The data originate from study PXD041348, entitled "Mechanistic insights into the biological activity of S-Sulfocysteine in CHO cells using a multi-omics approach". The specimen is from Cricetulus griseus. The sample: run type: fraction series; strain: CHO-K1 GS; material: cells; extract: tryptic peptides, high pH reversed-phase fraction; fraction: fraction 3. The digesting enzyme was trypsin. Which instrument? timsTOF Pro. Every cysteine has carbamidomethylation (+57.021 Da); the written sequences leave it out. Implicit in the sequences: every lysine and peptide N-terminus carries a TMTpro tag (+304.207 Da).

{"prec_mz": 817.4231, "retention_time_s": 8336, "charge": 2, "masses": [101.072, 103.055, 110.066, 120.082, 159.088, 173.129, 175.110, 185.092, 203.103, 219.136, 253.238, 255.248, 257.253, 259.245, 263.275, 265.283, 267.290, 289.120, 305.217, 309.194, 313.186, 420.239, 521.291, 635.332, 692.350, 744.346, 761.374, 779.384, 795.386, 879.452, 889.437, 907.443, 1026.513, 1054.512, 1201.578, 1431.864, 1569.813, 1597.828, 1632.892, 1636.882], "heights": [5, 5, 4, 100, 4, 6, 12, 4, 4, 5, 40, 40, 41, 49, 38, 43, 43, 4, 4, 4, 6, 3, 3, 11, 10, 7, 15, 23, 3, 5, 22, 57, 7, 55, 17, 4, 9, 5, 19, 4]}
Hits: {"DTNGSQFFITTV": "99%"}
Elemental formula: C67[13C]7H113N15[15N]2O24 | Precursor mass error: -0.2 ppm | Cleavages seen: 9 of 11 | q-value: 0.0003 | Protein: Peptidyl-prolyl cis-trans isomerase (Ppib, G3H533) | Position in protein: 146-157 | Protein's organism: Cricetulus griseus | Measured neutral mass: 1632.832 Da
What each peak is:
101.072  imm. Q
120.082  imm. F
185.092  internal TT-H2O
203.103  internal TT
219.136  y2
420.239  b1
521.291  b2
635.332  b3
692.350  b4
761.374  b5-H2O
779.384  b5
879.452  a6
889.437  b6-H2O
907.443  b6
1026.513  a7
1054.512  b7
1201.578  b8